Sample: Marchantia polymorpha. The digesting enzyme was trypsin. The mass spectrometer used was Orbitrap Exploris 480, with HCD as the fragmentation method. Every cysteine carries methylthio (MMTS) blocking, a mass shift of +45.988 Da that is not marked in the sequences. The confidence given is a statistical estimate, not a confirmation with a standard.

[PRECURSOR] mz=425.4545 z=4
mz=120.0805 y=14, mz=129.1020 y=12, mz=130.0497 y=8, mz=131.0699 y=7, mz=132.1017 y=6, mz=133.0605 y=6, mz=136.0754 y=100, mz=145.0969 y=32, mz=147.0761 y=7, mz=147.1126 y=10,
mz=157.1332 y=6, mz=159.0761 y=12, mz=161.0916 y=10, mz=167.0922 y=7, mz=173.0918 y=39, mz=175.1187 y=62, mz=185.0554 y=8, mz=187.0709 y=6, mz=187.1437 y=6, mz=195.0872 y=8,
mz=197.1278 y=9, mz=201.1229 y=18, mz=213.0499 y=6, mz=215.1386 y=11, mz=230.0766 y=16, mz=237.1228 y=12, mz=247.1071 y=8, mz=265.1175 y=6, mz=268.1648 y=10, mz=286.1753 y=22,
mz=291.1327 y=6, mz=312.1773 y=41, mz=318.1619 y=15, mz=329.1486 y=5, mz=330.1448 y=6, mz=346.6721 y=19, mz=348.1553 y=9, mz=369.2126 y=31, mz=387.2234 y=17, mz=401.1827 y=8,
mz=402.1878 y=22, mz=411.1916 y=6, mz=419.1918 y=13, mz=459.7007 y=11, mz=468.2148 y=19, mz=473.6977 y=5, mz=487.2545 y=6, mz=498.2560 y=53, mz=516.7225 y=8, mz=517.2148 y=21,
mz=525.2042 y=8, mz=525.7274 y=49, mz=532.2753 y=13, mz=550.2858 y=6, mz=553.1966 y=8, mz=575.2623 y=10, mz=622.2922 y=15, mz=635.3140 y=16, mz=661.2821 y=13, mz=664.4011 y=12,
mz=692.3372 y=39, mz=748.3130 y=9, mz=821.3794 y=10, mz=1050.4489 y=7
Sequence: TALTYVDNEGHWHR, 99%
Modified residues: none
Chemical formula: C75H107N23O23
Theoretical neutral mass: 1697.7910 Da
Intensity explained: 76%
Cleavages seen: 12 of 13
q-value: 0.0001
Observed mass: 1697.789 Da
Residues the ladder does not order: T1-A2
Fragment ions: [(175.1187, "y1"), (312.1773, "y2"), (498.2560, "y3"), (635.3140, "y4"), (318.1619, "y4++"), (692.3372, "y5"), (346.6721, "y5++"), (821.3794, "y6"), (411.1916, "y6++"), (468.2148, "y7++"), (1050.4489, "y8"), (525.7274, "y8++"), (575.2623, "y9++"), (173.0918, "b2"), (286.1753, "b3"), (387.2234, "b4"), (550.2858, "b5"), (402.1878, "y6-H2O++"), (459.7007, "y7-NH3++"), (516.7225, "y8-H2O++"), (517.2148, "y8-NH3++"), (268.1648, "b3-H2O"), (369.2126, "b4-H2O"), (532.2753, "b5-H2O"), (145.0969, "a2"), (159.0761, "internal EG-CO"), (167.0922, "internal GH-CO"), (187.0709, "internal EG"), (187.1437, "internal LT-CO"), (195.0872, "internal GH"), (197.1278, "internal LT-H2O"), (215.1386, "internal LT"), (230.0766, "internal DN"), (237.1228, "internal TY-CO"), (247.1071, "internal TY-H2O"), (265.1175, "internal TY"), (136.0754, "Y immonium")]